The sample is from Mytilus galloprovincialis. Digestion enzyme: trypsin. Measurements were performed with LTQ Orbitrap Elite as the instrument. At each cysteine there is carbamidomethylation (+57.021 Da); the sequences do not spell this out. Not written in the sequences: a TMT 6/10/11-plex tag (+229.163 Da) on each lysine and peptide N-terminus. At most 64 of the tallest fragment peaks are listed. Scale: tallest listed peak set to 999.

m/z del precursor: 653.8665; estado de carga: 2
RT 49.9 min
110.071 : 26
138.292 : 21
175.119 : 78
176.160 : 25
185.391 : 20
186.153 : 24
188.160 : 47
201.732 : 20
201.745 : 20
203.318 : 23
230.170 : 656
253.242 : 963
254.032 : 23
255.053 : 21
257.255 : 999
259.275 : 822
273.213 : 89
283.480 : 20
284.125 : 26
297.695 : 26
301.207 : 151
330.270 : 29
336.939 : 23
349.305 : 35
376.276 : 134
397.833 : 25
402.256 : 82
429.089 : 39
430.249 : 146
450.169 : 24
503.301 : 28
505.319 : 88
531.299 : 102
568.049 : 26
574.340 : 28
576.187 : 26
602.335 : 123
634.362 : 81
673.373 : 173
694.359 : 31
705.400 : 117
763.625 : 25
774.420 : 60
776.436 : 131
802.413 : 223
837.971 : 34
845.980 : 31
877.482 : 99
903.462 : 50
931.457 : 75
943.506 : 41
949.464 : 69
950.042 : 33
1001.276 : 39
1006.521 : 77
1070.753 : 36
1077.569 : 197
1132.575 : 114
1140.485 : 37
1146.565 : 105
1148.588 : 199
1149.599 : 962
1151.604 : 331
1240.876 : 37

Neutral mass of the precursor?
Subtract 1.00728 from the m/z and multiply the result by 2: 1305.718 Da.

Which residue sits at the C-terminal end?
K (lysine).

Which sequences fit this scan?
AETAAEEK, probability 0.99

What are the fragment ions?
y1 = 376.276 | y2 = 505.319 | y3 = 634.362 | y4 = 705.400 | y5 = 776.436 | y6 = 877.482 | y7 = 1006.521 | b1 = 301.207 | b2 = 430.249 | b3 = 531.299 | b4 = 602.335 | b5 = 673.373 | b6 = 802.413 | b7 = 931.457 | a1 = 273.213 | a2 = 402.256 | a3 = 503.301 | a4 = 574.340 | a6 = 774.420 | a7 = 903.462 | cleaved tag = 230.170

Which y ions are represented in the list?
y1, y2, y3, y4, y5, y6 and y7.

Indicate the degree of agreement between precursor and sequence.
Using the theoretical m/z of 653.8664, one obtains an error of +0.2 ppm.

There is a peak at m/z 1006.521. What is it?
The ion y7 accounts for m/z 1006.521: the last 7 residues (ETAAEEK), charge 1+.

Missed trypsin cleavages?
Missed cleavages: none.